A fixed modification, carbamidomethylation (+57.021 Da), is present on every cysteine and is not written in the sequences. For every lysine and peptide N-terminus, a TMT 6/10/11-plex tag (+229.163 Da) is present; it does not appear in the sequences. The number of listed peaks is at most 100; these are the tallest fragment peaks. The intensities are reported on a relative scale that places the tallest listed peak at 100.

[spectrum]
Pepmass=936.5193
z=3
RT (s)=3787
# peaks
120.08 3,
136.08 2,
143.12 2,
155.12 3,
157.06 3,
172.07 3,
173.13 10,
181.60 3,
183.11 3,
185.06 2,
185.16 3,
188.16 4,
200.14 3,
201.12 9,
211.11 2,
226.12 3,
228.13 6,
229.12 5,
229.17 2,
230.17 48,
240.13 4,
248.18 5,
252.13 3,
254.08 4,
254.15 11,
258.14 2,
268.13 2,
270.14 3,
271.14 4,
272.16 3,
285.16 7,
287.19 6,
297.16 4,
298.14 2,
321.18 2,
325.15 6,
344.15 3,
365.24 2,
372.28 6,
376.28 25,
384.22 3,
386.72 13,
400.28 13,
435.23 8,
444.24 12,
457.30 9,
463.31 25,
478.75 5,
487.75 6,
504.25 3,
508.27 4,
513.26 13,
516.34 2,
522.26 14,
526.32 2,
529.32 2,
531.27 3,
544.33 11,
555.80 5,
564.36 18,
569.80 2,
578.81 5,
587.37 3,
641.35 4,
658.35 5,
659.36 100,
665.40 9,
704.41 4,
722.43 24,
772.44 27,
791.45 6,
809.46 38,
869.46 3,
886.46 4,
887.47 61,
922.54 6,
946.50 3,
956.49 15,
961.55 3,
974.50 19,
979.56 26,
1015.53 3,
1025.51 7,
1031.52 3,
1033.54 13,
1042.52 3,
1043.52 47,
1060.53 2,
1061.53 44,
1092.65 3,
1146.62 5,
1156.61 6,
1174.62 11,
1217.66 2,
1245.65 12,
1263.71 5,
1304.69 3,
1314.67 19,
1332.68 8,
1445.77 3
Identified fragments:
659.36	b5
887.47	b7
230.17	whole tag
1043.52	b9-H2O
1061.53	b9
809.46	y6
772.44	b6
979.56	y8
376.28	y1
463.31	y2
722.43	y5
1314.67	b12-H2O
974.50	b8
564.36	y3
956.49	b8-H2O
400.28	b2
1033.54	a9
1245.65	b11
254.15	int SLA-H2O
1174.62	b10
544.33	b4
173.13	int SL-CO
665.40	y4
201.12	int SL
457.30	b3
1332.68	b12
285.16	int GNL
287.19	b1
922.54	y7
1156.61	b10-H2O
228.13	int NL
791.45	y6-H2O
372.28	a2
1263.71	y11
229.12	int DL
1146.62	a10
641.35	b5-H2O
240.13	int LGS-H2O
271.14	int VGN
704.41	y5-H2O
946.50	a8
384.22	int LVGN
1092.65	y9
172.07	int GN
961.55	y8-H2O
272.16	int SLA
1304.69	a12
200.14	int NL-CO
1445.77	b13
344.15	int DLD
869.46	b7-H2O
183.11	int SL-H2O
1217.66	a11
526.32	b4-H2O
516.34	a4
258.14	int LGS
Proposed sequence: GLGSDLDSSLASLVGNLGISGTTSK (confidence 99%)
Modified residues: only the fixed ones | Intensity explained: 80% | Species: Rattus norvegicus | Precursor neutral mass: 2806.536 Da | Order taken from the database: G15-N16

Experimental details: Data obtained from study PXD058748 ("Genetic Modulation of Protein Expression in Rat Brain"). The sample is from Rattus norvegicus. Sample conditions: material: whole brain. The proteins had been digested by trypsin. These are HCD spectra acquired on Orbitrap Fusion.